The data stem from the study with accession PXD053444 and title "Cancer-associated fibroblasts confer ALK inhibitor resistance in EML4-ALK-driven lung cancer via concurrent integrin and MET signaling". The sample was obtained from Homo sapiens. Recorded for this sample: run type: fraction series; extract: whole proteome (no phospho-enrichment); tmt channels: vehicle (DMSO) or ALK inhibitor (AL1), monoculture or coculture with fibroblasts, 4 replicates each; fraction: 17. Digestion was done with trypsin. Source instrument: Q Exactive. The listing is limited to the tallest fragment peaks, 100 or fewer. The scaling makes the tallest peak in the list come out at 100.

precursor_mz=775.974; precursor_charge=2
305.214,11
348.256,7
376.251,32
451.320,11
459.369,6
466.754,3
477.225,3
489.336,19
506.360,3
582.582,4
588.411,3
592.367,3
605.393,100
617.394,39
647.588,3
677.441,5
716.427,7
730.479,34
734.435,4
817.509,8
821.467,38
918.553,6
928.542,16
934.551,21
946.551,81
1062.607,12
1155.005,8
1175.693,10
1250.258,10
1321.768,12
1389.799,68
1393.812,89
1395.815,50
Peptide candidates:
1) [TMTpro]-ALQLSEPGK[TMTpro] (99%)
Mods: a TMTpro tag on the N-terminus and a TMTpro tag on K9
Chemical formula: C57[13C]14H121N13[15N]4O20
Theoretical neutral mass: 1549.9325 Da
Intensity explained: 63%
Backbone bonds with an ion: 7 of 8
Ion assignments:
- 451.32: y1 +K[TMTpro]
- 605.39: y3 +PG
- 734.44: y4 +E
- 821.47: y5 +S
- 934.55: y6 +L
- 1062.61: y7 +Q
- 1175.69: y8 +L
- 376.25: b1 +[TMTpro]-A
- 489.34: b2 +L
- 617.39: b3 +Q
- 730.48: b4 +L
- 817.51: b5 +S
- 946.55: b6 +E
- 716.43: y4-H2O
- 928.54: b6-H2O
- 348.26: a1
- 918.55: a6
- 305.21: tag ion